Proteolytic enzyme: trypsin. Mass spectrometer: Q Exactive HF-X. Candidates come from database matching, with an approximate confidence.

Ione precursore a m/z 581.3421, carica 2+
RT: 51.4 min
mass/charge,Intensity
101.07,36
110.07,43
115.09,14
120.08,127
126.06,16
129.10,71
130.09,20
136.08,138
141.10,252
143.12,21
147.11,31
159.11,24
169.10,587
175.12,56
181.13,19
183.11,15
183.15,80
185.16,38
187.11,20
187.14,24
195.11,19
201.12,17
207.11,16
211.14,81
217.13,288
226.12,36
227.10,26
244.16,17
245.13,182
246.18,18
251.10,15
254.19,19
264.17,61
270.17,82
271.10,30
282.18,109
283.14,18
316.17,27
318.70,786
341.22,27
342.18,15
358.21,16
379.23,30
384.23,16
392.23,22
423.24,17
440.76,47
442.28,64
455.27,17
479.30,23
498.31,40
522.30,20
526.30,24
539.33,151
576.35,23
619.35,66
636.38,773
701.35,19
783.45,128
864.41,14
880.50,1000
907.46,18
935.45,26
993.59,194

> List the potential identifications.
APLPFPPPGLR - confident

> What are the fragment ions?
120.08: immonium F, 141.10: a(2), 169.10: b(2), 175.12: y(1), 183.15: int. PL-CO, 195.11: int. PP, 211.14: int. PL, 217.13: int. PF-CO, 245.13: int. PF, 254.19: a(3), 264.17: b(3)-H2O, 270.17: y(5)(2+), 282.18: b(3), 318.70: y(6)(2+), 342.18: int. PFP, 358.21: int. LPF, 379.23: b(4), 392.23: y(7)(2+), 440.76: y(8)(2+), 442.28: y(4), 455.27: int. PLPF, 498.31: a(5), 522.30: y(5)-NH3, 526.30: b(5), 539.33: y(5), 619.35: y(6)-NH3, 636.38: y(6), 783.45: y(7), 880.50: y(8), 993.59: y(9)

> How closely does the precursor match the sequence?
The m/z calculates to 581.3426, so the error is -0.8 ppm.

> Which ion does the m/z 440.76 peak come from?
m/z 440.76, ion y(8)(2+), the last 8 residues (PFPPPGLR), charge 2+.

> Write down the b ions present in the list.
b2, b3, b4 and b5.

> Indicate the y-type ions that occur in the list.
y1, y4, y5, y6, y7, y8 and y9.